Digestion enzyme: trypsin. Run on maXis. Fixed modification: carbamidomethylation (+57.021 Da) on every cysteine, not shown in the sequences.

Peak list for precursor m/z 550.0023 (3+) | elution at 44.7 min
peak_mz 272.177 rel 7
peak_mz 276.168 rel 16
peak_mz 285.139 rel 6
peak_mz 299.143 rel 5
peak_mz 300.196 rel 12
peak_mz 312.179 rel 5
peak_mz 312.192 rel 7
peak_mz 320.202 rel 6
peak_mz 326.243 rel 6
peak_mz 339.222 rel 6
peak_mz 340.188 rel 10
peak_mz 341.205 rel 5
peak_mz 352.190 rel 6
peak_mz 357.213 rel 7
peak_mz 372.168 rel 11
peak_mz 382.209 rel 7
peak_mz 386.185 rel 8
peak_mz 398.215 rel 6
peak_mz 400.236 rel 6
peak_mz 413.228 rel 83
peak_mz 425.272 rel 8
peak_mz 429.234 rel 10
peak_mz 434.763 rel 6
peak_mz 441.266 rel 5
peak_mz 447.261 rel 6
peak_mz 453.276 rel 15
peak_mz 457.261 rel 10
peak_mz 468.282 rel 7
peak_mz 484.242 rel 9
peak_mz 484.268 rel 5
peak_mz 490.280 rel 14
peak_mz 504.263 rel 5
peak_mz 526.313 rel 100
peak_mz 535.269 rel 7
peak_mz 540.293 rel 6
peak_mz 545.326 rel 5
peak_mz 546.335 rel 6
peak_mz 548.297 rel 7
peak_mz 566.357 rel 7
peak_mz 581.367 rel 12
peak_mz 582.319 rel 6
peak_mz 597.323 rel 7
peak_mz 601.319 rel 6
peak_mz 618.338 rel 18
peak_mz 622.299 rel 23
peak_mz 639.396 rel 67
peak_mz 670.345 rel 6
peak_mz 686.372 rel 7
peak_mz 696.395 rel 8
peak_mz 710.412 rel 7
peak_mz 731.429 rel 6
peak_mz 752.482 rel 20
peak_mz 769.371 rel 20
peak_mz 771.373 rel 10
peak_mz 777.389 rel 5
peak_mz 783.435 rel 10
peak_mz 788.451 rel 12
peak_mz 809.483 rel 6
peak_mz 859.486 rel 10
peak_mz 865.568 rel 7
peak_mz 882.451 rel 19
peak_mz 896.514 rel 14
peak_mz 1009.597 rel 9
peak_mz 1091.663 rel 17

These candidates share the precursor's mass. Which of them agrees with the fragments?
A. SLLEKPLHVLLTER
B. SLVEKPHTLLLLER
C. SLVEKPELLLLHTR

C, that is, SLVEKPELLLLHTR.

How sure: confident
Peak assignments: 276.168 is y2; 413.228 is y3; 526.313 is y4; 639.396 is y5; 320.202 is y5 2+; 752.482 is y6; 865.568 is y7; 1091.663 is y9; 546.335 is y9 2+; 300.196 is b3; 429.234 is b4; 783.435 is b7; 896.514 is b8; 1009.597 is b9; 340.188 is internal PEL; 357.213 is internal VEK; 453.276 is internal PELL; 468.282 is internal KPEL; 484.242 is internal EKPE; 566.357 is internal PELLL